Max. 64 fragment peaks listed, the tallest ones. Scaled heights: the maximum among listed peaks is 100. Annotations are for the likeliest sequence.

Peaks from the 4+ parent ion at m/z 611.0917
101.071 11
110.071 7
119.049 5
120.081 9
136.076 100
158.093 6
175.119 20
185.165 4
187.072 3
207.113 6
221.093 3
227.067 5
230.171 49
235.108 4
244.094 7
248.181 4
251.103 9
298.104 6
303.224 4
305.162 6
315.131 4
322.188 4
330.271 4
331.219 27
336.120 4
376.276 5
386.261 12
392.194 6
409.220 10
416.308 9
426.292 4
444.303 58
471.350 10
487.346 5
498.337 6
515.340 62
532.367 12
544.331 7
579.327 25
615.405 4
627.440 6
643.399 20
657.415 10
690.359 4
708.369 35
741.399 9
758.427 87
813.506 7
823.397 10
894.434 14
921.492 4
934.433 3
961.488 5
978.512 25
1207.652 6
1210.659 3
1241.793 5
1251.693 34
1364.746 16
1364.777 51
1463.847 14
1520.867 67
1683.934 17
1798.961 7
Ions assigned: 101.071 is imm Q | 120.081 is imm F | 136.076 is imm Y | 158.093 is y1-NH3 | 175.119 is y1 | 187.072 is internal-AD | 207.113 is internal-SF-CO | 221.093 is internal-YG | 230.171 is intact tag | 235.108 is internal-SF | 244.094 is internal-QD | 303.224 is a1 | 305.162 is y2-NH3 | 315.131 is internal-AQD | 322.188 is y2 | 331.219 is b1 | 336.120 is internal-DYG | 392.194 is y3-NH3 | 409.220 is y3 | 416.308 is a2 | 426.292 is b2-H2O | 444.303 is b2 | 471.350 is internal-LK(tmt) | 487.346 is a3 | 515.340 is b3 | 544.331 is internal-K(tmt)AD | 579.327 is y5 | 615.405 is a4 | 627.440 is internal-GVLK(tmt) | 643.399 is b4 | 657.415 is internal-LK(tmt)AD | 690.359 is y6-H2O | 708.369 is y6 | 741.399 is b5-NH3 | 758.427 is b5 | 823.397 is y7 | 894.434 is y8 | 921.492 is b6 | 961.488 is b7-NH3 | 978.512 is b7 | 1251.693 is y9 | 1364.777 is y10 | 1463.847 is y11 | 1520.867 is y12 | 1683.934 is y13 | 1798.961 is y14
Match: (tmt)-TIAQDYGVLK(tmt)ADEGISFR
Match probability: 0.99
Calculated monoisotopic mass: 2440.3368 Da
Share of listed intensity explained: 88%
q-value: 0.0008
Source protein: Peroxiredoxin-1 (PRDX1, Q06830)
Location: 111-128
Species: Homo sapiens
Observed mass: 2440.338 Da

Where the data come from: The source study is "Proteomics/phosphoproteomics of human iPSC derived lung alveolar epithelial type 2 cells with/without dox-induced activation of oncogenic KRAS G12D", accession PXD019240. The sample originates from Homo sapiens. Conditions of this sample: strain: iPSC line with NKX2-1 GFP and SFTPC tdTomato reporters; material: iPSC-derived alveolar epithelial type 2 cells; genotype: doxycycline-inducible KRAS G12D in AAVS1; extract: whole proteome; tmt mix: doxycycline vs vehicle. Digestion was done with trypsin. For these measurements the instrument was Q Exactive HF-X. Fragment m/z values are singly charged equivalents where a charge could be assigned, and as recorded otherwise.